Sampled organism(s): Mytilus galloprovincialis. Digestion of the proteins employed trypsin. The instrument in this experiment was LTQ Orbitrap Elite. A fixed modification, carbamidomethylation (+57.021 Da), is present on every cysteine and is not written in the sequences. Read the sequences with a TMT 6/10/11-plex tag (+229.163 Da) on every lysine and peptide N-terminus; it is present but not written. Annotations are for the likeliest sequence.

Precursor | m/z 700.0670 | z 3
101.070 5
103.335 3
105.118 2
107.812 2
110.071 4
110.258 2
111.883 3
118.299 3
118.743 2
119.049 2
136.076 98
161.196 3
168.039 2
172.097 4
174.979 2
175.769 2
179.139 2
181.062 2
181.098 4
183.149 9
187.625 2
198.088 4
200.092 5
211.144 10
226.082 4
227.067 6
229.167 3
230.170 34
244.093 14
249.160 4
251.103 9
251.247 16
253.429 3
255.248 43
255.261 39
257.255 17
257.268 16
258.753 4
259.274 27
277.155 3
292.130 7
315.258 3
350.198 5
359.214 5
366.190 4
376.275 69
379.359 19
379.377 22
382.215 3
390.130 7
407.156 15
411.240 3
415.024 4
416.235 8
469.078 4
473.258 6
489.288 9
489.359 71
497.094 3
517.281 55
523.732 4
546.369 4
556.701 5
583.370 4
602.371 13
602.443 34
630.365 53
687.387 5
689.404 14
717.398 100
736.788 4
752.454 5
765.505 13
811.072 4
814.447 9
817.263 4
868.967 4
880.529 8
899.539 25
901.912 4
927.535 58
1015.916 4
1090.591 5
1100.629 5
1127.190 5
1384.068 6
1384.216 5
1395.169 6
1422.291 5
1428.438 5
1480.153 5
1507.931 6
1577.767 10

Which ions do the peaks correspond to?
717.40 → b5
136.08 → imm(Y)
489.36 → y2
376.28 → y1
927.54 → b7
517.28 → b3
630.37 → b4
602.44 → y3
230.17 → whole tag
899.54 → a7
407.16 → int YQD
689.40 → a5
244.09 → int QD
602.37 → a4
765.51 → y4
211.14 → int PL
814.45 → b6
489.29 → a3
183.15 → int PL-CO
416.24 → b2
880.53 → y5
292.13 → int YQ
101.07 → imm(Q)
359.21 → b1
1090.59 → b8
249.16 → int LY-CO
277.16 → int LY

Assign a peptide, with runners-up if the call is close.
EGTISPLYQDYLLK (firm, 99%)